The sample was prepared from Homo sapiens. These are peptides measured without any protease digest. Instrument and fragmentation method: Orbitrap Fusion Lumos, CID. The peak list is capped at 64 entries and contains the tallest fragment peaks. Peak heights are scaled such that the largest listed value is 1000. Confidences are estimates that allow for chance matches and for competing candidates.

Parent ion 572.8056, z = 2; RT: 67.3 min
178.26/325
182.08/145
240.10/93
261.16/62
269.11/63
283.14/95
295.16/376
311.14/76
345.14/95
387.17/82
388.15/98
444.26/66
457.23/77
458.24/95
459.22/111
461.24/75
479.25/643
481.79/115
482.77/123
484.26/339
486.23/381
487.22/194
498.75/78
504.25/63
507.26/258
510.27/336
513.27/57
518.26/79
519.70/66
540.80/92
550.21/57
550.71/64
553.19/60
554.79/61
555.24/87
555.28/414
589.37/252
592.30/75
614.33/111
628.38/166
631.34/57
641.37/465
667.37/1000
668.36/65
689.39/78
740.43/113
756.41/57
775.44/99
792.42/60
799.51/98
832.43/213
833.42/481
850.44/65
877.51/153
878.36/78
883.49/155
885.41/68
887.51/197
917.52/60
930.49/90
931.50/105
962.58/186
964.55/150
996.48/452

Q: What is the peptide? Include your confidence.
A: QEFVKAFYL (confidence 99%)

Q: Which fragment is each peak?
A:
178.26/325 ?
182.08/145 ?
240.10/93 b(2)-H2O
261.16/62 ?
269.11/63 ?
283.14/95 ?
295.16/376 y(2)
311.14/76 ?
345.14/95 ?
387.17/82 b(3)-H2O
388.15/98 b(3)-NH3
444.26/66 y(7)++
457.23/77 ?
458.24/95 ?
459.22/111 ?
461.24/75 ?
479.25/643 ?
481.79/115 ?
482.77/123 ?
484.26/339 ?
486.23/381 b(4)-H2O
487.22/194 b(4)-NH3
498.75/78 b(8)-NH3++
504.25/63 b(4)
507.26/258 b(8)++
510.27/336 int. KAFY
513.27/57 y(4)
518.26/79 ?
519.70/66 ?
540.80/92 ?
550.21/57 ?
550.71/64 ?
553.19/60 ?
554.79/61 ?
555.24/87 ?
555.28/414 ?
589.37/252 ?
592.30/75 ?
614.33/111 b(5)-H2O
628.38/166 ?
631.34/57 ?
641.37/465 y(5)
667.37/1000 ?
668.36/65 ?
689.39/78 ?
740.43/113 y(6)
756.41/57 ?
775.44/99 ?
792.42/60 ?
799.51/98 ?
832.43/213 b(7)-H2O
833.42/481 b(7)-NH3
850.44/65 b(7)
877.51/153 ?
878.36/78 ?
883.49/155 ?
885.41/68 ?
887.51/197 y(7)
917.52/60 ?
930.49/90 ?
931.50/105 ?
962.58/186 ?
964.55/150 ?
996.48/452 b(8)-NH3
Apparently also in the isolation window: RWNPLPLSY (2+, m/z 573.31): 182.08 y(1) | 269.11 y(2) | 457.23 b(3) | 479.25 y(4) | 667.37 b(5) | 689.39 y(6) | 877.51 b(7)